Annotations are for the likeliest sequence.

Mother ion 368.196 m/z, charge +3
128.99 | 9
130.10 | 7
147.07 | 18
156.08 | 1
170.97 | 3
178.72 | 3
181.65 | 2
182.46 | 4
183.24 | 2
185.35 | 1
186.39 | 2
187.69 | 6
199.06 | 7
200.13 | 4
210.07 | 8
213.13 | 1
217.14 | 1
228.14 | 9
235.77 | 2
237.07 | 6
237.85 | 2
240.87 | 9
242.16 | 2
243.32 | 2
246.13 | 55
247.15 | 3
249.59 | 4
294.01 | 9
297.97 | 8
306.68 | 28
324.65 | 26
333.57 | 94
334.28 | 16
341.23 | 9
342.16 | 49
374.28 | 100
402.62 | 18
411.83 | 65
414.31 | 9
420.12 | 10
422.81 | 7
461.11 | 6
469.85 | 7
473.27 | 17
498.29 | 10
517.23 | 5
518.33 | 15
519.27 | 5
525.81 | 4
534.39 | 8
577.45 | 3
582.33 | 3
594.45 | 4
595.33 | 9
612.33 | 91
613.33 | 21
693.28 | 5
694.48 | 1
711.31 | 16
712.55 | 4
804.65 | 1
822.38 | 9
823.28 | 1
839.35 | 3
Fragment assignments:
128.99,y1-H2O
147.07,y1
187.69,y3^2+
237.07,y4^2+
246.13,y2
294.01,y5^2+
306.68,b5-H2O^2+
374.28,y3
420.12,b7-H2O^2+
422.81,y7^2+
473.27,y4
612.33,b5-H2O
613.33,b5-H2O 13C
711.31,b6-H2O
839.35,b7-H2O
Call: EEKENVQVK [0.99]
Mods: none; Calculated monoisotopic mass: 1101.5666 Da; Intensity explained: 45%; Backbone bonds with an ion: 6 of 8; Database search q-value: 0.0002; Source protein: Nucleoside triphosphate pyrophosphohydrolase (mazG, A0AAX3RL52); Protein positions: 107-115; Organism: Bacillus subtilis; Measured neutral mass: 1101.566 Da; Stretches of unproven order: K3-E4

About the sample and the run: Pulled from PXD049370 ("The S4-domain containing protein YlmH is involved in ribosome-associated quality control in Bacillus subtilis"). Sample source (organism): Bacillus subtilis subsp. subtilis str. 168. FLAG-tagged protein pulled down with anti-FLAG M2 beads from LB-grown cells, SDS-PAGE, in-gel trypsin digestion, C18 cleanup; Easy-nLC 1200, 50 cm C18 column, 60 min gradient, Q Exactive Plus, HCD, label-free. Experimental condition: strain: 168; material: cells; medium: LB; extract: anti-FLAG affinity pull-down, in-gel tryptic digest. For digestion, trypsin was used. Recorded on Q Exactive Plus. Fragments were measured at unit resolution, so match them within 0.5 m/z.